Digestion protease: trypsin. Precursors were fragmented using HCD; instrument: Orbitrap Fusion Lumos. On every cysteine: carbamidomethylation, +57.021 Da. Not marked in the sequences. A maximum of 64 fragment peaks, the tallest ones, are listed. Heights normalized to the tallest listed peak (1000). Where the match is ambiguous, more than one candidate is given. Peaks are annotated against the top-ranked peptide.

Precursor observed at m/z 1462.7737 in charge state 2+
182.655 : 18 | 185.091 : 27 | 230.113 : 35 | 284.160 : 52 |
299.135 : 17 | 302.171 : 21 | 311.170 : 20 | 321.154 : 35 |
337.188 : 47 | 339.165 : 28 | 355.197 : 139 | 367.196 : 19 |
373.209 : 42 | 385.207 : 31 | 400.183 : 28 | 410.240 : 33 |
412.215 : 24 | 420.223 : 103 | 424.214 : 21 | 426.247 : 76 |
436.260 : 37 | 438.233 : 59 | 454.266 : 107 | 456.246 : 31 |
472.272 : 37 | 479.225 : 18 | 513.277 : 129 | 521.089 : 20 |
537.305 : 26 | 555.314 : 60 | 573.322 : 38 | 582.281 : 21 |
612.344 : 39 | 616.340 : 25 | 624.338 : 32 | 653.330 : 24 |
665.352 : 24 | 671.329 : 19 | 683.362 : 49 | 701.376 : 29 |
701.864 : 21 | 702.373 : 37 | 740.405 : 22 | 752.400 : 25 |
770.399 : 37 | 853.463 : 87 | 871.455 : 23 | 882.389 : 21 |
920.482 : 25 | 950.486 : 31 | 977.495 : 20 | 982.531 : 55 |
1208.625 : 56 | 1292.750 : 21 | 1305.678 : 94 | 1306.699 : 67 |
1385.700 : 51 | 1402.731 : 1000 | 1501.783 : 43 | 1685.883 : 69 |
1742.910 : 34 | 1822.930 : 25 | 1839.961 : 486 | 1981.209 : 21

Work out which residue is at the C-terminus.
Arginine (R).

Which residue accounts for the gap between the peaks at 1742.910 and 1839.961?
Between the peaks lies a gap of 97.051, matching proline (P), for which the residue mass is 97.053.

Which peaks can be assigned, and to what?
m/z 426.247: y4
m/z 513.277: y5
m/z 612.344: y6
m/z 740.405: y7
m/z 982.531: y9
m/z 1208.625: y11
m/z 1305.678: y12
m/z 1402.731: y13
m/z 1501.783: y14
m/z 1685.883: y16
m/z 1742.910: y17
m/z 1839.961: y18
m/z 920.482: y18 2+
m/z 373.209: b4
m/z 472.272: b5
m/z 573.322: b6
m/z 701.376: b7
m/z 1385.700: y13-NH3
m/z 1822.930: y18-NH3
m/z 355.197: b4-H2O
m/z 454.266: b5-H2O
m/z 555.314: b6-H2O
m/z 770.399: b8-H2O
m/z 871.455: b9-H2O
m/z 185.091: internal-PS
m/z 230.113: internal-TQ
m/z 284.160: internal-PSV
m/z 302.171: internal-VTT
m/z 339.165: internal-PGPS
m/z 385.207: internal-STPV
m/z 412.215: internal-QVSP
m/z 438.233: internal-PGPSV

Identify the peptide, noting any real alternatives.
1. AVTTVTQSTPVPGPSVPPPEELQVSPGPR - 99%